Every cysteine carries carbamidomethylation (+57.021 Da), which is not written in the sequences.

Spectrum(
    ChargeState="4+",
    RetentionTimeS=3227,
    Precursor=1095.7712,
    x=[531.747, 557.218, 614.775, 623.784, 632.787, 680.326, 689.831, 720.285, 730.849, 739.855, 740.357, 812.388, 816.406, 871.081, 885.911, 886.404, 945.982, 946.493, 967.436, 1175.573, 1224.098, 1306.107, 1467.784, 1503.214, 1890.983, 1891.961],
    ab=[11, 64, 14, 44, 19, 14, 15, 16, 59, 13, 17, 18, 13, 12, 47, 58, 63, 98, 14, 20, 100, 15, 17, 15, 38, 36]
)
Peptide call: HLTGQDHSWTTITYEYPSAEGDPYYPIPRPENQELFK, probability 60%; alternatively another sequence or form, probability 40%
Precursor neutral mass: 4379.056 Da
Peak assignments: 531.747 -> b9 2+; 557.218 -> internal-PSAEGD; 623.784 -> b11-H2O 2+; 632.787 -> b11 2+; 680.326 -> b12-H2O 2+; 730.849 -> b13-H2O 2+; 739.855 -> b13 2+; 740.357 -> b13 2+ isotope; 812.388 -> b14-H2O 2+; 816.406 -> y21 3+; 885.911 -> b15 2+; 945.982 -> y15 2+; 967.436 -> b16 2+; 1175.573 -> y20 2+; 1224.098 -> y21 2+; 1467.784 -> y12; 1890.983 -> y15

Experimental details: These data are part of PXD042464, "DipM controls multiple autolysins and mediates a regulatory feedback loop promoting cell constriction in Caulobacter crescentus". Biological source: Caulobacter vibrioides. Formaldehyde-crosslinked cells grown in M2G with xylose were lysed (French press, Triton X-100), anti-FLAG magnetic bead pull-down, on-bead trypsin digestion, C18 cleanup, LC-MS/MS on Q Exactive Plus. Sample conditions: strain: NA1000 derivative; material: cells; extract: anti-FLAG co-immunoprecipitation after formaldehyde crosslinking. Protein digestion was performed with trypsin. Spectra from Q Exactive Plus, fragmentation method HCD.